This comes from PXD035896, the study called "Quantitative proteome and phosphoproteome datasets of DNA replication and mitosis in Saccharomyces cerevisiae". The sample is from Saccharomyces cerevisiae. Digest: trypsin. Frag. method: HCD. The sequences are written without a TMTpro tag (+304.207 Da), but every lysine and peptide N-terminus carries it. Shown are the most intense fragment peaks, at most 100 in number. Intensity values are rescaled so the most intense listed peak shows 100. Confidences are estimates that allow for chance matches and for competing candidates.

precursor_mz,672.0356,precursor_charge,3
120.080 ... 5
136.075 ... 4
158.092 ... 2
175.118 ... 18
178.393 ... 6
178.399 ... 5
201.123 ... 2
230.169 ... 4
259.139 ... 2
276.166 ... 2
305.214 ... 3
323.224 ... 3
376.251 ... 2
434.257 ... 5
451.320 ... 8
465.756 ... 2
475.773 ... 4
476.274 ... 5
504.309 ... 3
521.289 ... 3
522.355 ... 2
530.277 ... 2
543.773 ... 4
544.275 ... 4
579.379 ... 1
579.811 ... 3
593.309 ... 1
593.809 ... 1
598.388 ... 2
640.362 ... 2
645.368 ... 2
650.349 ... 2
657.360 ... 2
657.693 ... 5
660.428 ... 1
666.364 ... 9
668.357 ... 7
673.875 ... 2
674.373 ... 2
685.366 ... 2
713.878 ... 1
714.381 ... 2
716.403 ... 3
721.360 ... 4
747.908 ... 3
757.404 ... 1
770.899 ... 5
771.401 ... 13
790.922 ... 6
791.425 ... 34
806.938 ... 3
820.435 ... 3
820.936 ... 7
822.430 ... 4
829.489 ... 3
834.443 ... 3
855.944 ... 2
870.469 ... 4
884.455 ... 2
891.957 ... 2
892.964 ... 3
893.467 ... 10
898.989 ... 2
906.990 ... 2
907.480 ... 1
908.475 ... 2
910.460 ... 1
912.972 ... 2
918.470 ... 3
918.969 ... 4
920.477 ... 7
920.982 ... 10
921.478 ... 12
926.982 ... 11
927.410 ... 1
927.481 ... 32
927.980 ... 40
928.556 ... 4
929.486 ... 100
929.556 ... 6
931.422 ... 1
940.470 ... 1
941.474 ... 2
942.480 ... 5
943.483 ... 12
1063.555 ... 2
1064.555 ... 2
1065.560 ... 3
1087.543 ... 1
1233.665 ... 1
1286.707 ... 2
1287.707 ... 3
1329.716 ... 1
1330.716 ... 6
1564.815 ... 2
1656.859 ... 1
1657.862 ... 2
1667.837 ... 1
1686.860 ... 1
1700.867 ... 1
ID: ESFPGLEVIAGNVVTR with a sodium ion in place of a proton (+21.982 Da) (unlocalised) 0.40
Neutral mass: 2013.085 Da
Annotated peaks: 120.08 imm F, 158.09 y1-NH3, 175.12 y1, 259.14 y2-NH3, 276.17 y2, 305.21 tag ion, 434.26 b1, 521.29 b2, 640.36 a3, 645.37 y6, 650.35 b3-H2O, 666.36 precursor-NH3³⁺, 668.36 b3, 673.88 y13²⁺, 674.37 y13²⁺ 13C, 716.40 y7, 790.92 y15²⁺, 822.43 b5, 829.49 y8, 928.56 y9, 1329.72 y13-NH3